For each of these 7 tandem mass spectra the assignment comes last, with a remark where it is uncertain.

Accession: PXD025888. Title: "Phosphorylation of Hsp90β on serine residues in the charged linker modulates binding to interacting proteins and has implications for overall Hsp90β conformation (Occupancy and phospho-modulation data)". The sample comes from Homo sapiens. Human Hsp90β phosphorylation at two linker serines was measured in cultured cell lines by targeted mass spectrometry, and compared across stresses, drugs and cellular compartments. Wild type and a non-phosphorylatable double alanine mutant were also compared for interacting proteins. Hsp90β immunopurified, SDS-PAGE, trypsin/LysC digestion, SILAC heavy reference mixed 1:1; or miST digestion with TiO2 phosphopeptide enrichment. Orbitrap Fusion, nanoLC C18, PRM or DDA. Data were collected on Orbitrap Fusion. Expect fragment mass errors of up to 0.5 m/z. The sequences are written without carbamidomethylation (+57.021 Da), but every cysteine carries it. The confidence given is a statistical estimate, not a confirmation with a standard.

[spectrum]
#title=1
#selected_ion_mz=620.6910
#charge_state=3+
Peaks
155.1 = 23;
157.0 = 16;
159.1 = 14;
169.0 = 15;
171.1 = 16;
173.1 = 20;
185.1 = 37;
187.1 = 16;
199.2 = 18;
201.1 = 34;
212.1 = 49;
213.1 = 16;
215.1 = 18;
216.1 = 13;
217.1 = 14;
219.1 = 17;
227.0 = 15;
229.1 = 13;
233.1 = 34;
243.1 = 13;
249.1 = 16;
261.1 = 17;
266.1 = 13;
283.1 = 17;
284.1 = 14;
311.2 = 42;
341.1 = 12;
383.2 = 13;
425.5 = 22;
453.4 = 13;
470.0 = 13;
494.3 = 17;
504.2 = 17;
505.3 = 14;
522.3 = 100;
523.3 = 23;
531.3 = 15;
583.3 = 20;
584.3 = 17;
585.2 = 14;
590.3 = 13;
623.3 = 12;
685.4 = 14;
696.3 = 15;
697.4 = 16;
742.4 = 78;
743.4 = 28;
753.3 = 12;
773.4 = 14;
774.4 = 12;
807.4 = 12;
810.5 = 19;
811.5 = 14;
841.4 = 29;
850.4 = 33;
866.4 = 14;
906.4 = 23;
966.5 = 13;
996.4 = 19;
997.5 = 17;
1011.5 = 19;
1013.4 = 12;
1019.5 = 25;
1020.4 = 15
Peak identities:
| m/z | ion |
|---|---|
| 155.1 | y1 |
| 212.1 | y2 |
| 311.2 | y3 |
| 522.3 | y5 |
| 685.4 | y6 |
| 742.4 | y7 |
| 841.4 | y8 |
| 1011.5 | y10 |
| 425.5 | b8^2 |
| 906.4 | b9 |
| 1019.5 | b10 |
| 219.1 | b2-NH3 |
| 523.3 | y5 iso1 |
| 743.4 | y7 iso1 |
| 1020.4 | b10 iso1 |
Assignment: VK[Label:13C(6)15N(2)]DGQLTVGLVGYPNVGK[Label:13C(6)15N(2)] (high)

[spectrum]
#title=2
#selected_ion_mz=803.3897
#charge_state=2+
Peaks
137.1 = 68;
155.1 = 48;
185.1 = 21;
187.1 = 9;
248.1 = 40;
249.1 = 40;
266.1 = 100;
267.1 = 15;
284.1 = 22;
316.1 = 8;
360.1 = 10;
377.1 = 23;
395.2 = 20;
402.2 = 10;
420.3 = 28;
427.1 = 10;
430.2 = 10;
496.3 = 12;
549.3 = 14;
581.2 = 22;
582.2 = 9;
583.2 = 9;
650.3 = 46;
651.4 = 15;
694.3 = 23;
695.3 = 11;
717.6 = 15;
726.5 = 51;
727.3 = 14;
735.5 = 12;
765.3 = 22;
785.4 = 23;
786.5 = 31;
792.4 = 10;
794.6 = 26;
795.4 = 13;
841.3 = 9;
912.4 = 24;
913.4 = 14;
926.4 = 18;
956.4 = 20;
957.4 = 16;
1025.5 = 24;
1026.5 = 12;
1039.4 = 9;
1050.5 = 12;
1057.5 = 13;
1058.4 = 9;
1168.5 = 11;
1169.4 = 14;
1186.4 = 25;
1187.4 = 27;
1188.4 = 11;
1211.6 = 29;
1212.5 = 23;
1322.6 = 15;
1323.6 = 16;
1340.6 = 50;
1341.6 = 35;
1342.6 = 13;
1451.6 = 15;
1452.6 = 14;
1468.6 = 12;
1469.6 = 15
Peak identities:
| m/z | ion |
|---|---|
| 155.1 | y1 |
| 284.1 | y2 |
| 420.3 | y3 |
| 549.3 | y4 |
| 650.3 | y5 |
| 765.3 | y6 |
| 912.4 | y7 |
| 1025.5 | y8 |
| 1211.6 | y10 |
| 1340.6 | y11 |
| 1468.6 | y12 |
| 266.1 | b2 |
| 395.2 | b3 |
| 581.2 | b5 |
| 694.3 | b6 |
| 841.3 | b7 |
| 956.4 | b8 |
| 1057.5 | b9 |
| 1186.4 | b10 |
| 1322.6 | b11 |
| 1451.6 | b12 |
| 726.5 | b12^2 |
| 137.1 | y1-H2O |
| 402.2 | y3-H2O |
| 1323.6 | y11-NH3 |
| 248.1 | b2-H2O |
| 249.1 | b2-NH3 |
| 377.1 | b3-H2O |
| 1039.4 | b9-H2O |
| 1168.5 | b10-H2O |
| 1169.4 | b10-NH3 |
| 794.6 | precursor-H2O^2 |
| 582.2 | b5 iso1 |
| 651.4 | y5 iso1 |
| 695.3 | b6 iso1 |
| 913.4 | y7 iso1 |
| 1026.5 | y8 iso1 |
| 1058.4 | b9 iso1 |
| 1212.5 | y10 iso1 |
| 1341.6 | y11 iso1 |
| 1452.6 | b12 iso1 |
Assignment: HQEGEIFDTEK[Label:13C(6)15N(2)]EK[Label:13C(6)15N(2)] (high)

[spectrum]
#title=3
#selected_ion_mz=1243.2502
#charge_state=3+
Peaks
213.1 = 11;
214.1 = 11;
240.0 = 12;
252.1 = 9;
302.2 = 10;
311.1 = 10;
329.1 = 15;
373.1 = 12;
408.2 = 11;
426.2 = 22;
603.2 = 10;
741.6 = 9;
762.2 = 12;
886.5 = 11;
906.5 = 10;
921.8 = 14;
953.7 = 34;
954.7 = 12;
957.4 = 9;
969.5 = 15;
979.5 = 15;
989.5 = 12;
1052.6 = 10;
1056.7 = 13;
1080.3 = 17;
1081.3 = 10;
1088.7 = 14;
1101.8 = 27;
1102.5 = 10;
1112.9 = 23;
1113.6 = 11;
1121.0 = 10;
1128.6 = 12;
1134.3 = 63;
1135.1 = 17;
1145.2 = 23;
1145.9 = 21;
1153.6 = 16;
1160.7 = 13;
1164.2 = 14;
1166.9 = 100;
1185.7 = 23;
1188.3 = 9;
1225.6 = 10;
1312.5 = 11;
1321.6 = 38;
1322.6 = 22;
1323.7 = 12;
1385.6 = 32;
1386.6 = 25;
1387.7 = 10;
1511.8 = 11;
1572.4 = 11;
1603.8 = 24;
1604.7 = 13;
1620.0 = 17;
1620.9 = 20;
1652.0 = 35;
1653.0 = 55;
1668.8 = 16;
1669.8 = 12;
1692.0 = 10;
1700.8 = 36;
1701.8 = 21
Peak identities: -
Assignment: unidentified

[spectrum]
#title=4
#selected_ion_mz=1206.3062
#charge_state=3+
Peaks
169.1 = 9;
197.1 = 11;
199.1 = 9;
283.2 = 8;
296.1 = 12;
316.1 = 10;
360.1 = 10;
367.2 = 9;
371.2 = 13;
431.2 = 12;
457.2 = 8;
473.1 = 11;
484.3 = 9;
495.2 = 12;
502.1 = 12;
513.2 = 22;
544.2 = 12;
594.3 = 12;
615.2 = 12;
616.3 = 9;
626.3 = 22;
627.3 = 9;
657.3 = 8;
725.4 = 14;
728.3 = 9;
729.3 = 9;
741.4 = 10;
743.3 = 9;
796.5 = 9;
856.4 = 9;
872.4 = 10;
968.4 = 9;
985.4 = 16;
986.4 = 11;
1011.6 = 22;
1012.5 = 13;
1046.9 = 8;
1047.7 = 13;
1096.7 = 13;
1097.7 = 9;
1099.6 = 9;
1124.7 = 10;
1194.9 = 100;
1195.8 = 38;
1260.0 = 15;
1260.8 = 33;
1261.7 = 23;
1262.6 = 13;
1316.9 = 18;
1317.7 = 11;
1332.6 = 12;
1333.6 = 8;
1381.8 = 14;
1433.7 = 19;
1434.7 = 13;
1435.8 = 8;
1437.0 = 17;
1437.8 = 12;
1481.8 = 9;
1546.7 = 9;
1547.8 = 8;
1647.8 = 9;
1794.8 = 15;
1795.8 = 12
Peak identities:
| m/z | ion |
|---|---|
| 283.2 | y2 |
| 513.2 | y4 |
| 626.3 | y5 |
| 725.4 | y6 |
| 796.5 | y7 |
| 1124.7 | y10 |
| 1261.7 | y11 |
| 1332.6 | y12 |
| 1433.7 | y13 |
| 1546.7 | y14 |
| 1647.8 | y15 |
| 1096.7 | y21^2 |
| 1194.9 | y23^2 |
| 1316.9 | y25^2 |
| 457.2 | b4 |
| 657.3 | b6 |
| 728.3 | b7 |
| 856.4 | b8 |
| 985.4 | b9 |
| 495.2 | y4-H2O |
| 968.4 | b9-NH3 |
| 199.1 | a2 |
| 1011.6 | y19^2 or y9 |
| 627.3 | y5 iso1 |
| 986.4 | b9 iso1 |
| 1262.6 | y11 iso1 |
| 1333.6 | y12 iso1 |
| 1434.7 | y13 iso1 |
| 1547.8 | y14 iso1 |
Assignment: ILDDEAAQELMPVVAGAVFTLTAHLSQAVLTEQK[Label:13C(6)15N(2)] (high)

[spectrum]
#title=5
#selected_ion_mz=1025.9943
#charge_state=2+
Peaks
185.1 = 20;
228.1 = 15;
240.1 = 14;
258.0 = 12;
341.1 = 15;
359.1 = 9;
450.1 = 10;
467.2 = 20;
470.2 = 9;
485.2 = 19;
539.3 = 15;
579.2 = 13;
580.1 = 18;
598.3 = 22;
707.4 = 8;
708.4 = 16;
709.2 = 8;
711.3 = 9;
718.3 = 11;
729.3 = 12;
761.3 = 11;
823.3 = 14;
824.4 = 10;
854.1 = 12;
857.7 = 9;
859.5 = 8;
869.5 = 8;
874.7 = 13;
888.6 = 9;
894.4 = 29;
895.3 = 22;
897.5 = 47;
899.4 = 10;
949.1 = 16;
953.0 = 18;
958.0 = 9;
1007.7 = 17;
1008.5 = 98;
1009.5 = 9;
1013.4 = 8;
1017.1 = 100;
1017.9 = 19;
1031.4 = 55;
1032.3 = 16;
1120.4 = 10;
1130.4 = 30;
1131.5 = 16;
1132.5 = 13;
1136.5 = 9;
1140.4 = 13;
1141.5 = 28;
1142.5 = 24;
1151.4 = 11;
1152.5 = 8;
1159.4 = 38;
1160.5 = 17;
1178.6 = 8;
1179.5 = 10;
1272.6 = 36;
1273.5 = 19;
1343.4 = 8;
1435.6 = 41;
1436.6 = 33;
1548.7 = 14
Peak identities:
| m/z | ion |
|---|---|
| 450.1 | y3 |
| 579.2 | y4 |
| 708.4 | y5 |
| 823.3 | y6 |
| 894.4 | y7 |
| 1031.4 | y8 |
| 1159.4 | y9 |
| 580.1 | y9^2 |
| 1272.6 | y10 |
| 1435.6 | y11 |
| 718.3 | y11^2 |
| 1548.7 | y12 |
| 854.1 | y14^2 |
| 897.5 | y15^2 |
| 258.0 | b2 |
| 1343.4 | b12 |
| 1013.4 | y8-H2O |
| 1141.5 | y9-H2O |
| 240.1 | b2-H2O |
| 485.2 | b5-H2O |
| 598.3 | b6-H2O |
| 761.3 | b7-H2O |
| 1140.4 | b10-NH3 |
| 1017.1 | precursor-H2O^2 |
| 709.2 | y5 iso1 |
| 824.4 | y6 iso1 |
| 1032.3 | y8 iso1 |
| 1160.5 | y9 iso1 |
| 1273.5 | y10 iso1 |
| 1436.6 | y11 iso1 |
Assignment: EQSGTIYLQHADEER[Label:13C(6)15N(4)]EK[Label:13C(6)15N(2)] (high)

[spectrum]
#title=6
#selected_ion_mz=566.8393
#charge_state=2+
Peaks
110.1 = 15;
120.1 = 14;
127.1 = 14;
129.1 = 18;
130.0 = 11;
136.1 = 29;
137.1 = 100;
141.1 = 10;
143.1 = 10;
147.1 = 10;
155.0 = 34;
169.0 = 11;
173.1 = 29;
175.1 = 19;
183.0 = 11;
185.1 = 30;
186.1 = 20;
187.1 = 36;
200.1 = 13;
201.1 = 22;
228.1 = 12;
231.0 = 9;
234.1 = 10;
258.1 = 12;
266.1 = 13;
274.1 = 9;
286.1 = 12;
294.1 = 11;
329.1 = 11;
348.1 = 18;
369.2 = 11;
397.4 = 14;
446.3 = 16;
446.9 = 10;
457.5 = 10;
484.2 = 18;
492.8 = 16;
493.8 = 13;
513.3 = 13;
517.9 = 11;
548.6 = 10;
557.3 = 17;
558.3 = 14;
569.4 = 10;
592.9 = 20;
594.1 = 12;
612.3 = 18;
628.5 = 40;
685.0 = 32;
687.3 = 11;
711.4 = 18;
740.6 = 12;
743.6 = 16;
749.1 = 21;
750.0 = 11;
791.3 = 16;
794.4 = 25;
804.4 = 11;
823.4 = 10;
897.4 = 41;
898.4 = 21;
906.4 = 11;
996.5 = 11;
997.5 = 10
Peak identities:
| m/z | ion |
|---|---|
| 155.0 | y1 |
| 397.4 | y3 |
| 484.2 | y4 |
| 612.3 | y5 |
| 711.4 | y6 |
| 897.4 | y7 |
| 996.5 | y8 |
| 137.1 | y1-H2O |
| 266.1 | y2-H2O |
| 898.4 | y7 iso1 |
Assignment: K[Label:13C(6)15N(2)]VWVQSLEK[Label:13C(6)15N(2)] (high)

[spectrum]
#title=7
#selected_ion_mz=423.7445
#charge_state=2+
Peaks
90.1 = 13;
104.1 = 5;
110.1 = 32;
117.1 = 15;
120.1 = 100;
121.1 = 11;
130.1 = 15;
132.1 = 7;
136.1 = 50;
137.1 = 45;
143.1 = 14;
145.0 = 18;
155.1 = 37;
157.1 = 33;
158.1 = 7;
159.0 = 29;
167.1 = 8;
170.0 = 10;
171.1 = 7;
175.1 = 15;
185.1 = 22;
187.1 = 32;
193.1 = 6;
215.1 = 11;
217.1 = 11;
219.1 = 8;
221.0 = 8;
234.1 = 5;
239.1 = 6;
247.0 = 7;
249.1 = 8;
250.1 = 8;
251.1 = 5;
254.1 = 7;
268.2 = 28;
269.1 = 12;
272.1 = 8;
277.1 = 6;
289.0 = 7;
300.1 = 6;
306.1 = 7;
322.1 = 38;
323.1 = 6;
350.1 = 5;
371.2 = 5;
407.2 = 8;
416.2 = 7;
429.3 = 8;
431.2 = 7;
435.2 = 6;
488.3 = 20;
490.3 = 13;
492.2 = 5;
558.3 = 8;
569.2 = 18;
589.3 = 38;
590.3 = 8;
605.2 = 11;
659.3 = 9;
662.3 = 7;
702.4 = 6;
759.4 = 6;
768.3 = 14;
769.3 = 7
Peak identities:
| m/z | ion |
|---|---|
| 155.1 | y1 |
| 268.2 | y2 |
| 431.2 | y3 |
| 488.3 | y4 |
| 589.3 | y5 |
| 702.4 | y6 |
| 759.4 | y7 |
| 145.0 | b2 |
| 416.2 | b5 |
| 117.1 | a2 |
| 136.1 | immonium Y |
| 590.3 | y5 iso1 |
Assignment: SGLTGYIK[Label:13C(6)15N(2)] (high)